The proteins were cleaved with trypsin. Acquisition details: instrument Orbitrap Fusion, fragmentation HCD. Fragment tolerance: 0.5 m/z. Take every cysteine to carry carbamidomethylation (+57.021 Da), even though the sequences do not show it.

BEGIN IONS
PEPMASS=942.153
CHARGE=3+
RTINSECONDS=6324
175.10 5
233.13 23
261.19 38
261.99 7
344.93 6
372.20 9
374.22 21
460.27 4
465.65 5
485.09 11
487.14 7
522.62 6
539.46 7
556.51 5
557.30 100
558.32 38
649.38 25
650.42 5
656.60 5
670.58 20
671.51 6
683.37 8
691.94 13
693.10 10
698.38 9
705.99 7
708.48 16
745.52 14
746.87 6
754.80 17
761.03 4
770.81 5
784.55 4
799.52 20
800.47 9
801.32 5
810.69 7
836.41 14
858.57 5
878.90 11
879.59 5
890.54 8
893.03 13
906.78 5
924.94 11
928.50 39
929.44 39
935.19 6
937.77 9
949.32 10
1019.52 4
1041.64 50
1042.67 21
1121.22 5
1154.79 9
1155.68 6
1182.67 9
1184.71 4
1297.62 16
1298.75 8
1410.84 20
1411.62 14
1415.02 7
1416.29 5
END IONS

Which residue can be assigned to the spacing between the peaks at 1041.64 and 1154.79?
Gap: 113.15 | Match: leucine or isoleucine (L/I) | Residue mass: 113.08

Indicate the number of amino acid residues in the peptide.
Length: 24 residues.

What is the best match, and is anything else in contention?
LGEVYRADDYDLPYILEEIPALTR - 0.99

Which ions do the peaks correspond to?
175.10 y1; 372.20 y3-NH3; 460.27 y4; 539.46 y5-H2O; 557.30 y5; 558.32 y5 13C; 649.38 b11 2+; 670.58 y6; 671.51 y6 13C; 705.99 b12 2+; 745.52 b13-H2O 2+; 754.80 b13 2+; 799.52 y7; 800.47 y7 13C; 928.50 y8; 949.32 b16 2+; 1019.52 b9; 1041.64 y9; 1042.67 y9 13C; 1154.79 y10; 1155.68 y10 13C; 1182.67 b10; 1297.62 b11; 1298.75 b11 13C; 1410.84 b12; 1415.02 y12

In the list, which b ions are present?
b9, b10, b11, b12, b13 and b16.

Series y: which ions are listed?
y1, y4, y5, y6, y7, y8, y9, y10 and y12.

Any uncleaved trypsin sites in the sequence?
1, after R6.

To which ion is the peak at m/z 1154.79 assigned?
What appears at m/z 1154.79 is y10, namely the last 10 residues (ILEEIPALTR), charge 1+.